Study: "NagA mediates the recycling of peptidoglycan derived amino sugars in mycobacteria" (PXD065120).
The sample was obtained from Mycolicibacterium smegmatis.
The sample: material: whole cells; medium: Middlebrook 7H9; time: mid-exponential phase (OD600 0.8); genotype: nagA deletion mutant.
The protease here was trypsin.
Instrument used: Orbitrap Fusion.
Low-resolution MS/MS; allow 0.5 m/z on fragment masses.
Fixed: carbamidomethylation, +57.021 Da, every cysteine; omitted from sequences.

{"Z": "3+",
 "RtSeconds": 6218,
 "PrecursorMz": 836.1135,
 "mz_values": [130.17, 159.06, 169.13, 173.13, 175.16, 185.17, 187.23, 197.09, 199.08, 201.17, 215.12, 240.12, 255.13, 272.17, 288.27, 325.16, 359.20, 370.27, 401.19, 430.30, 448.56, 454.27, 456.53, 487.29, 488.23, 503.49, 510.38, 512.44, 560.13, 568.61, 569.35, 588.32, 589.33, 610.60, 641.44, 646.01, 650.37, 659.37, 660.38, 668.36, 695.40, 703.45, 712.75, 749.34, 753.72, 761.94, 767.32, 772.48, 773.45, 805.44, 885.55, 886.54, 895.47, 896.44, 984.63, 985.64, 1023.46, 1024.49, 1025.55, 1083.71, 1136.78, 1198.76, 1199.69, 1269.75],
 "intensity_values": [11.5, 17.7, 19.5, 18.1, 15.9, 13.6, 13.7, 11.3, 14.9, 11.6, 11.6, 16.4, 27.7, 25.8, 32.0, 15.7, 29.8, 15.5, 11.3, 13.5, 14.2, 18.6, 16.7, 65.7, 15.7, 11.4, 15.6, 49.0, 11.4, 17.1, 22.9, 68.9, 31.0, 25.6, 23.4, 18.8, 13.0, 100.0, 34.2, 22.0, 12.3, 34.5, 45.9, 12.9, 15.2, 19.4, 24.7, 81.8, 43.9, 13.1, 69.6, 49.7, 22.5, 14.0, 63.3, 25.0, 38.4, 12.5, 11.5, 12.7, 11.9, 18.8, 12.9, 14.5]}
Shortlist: {"VTGHDGTVQQLTADVVLIATGASPR": 0.99}
Modified residues: none
Bonds covered: 19 of 24
Protein match: NAD(P)H dehydrogenase (quinone) (MSMEG_1735, A0QT69)
Protein positions: 133-157
Neutral mass: 2505.319 Da
Residues whose order the peaks leave open: V1-T2, G3-D5, G6-T7, L11-T12
Peak identities: a2 (173.13); y1 (175.16); b2 (201.17); b3-H2O (240.12); y2-NH3 (255.13); y2 (272.17); y3 (359.20); y4 (430.30); y5 (487.29); y5 isotope (488.23); b5 (510.38); b10++ (512.44); y6 (588.32); y6 isotope (589.33); b13-H2O++ (646.01); b7-H2O (650.37); y7 (659.37); y7 isotope (660.38); b7 (668.36); b14-H2O++ (703.45); b14++ (712.75); b8-H2O (749.34); b15++ (761.94); b8 (767.32); y8 (772.48); y8 isotope (773.45); y9 (885.55); y9 isotope (886.54); b9 (895.47); b9 isotope (896.44); y10 (984.63); y10 isotope (985.64); b10 (1023.46); b10 isotope (1024.49); y11 (1083.71); y12 (1198.76); y12 isotope (1199.69); y13 (1269.75)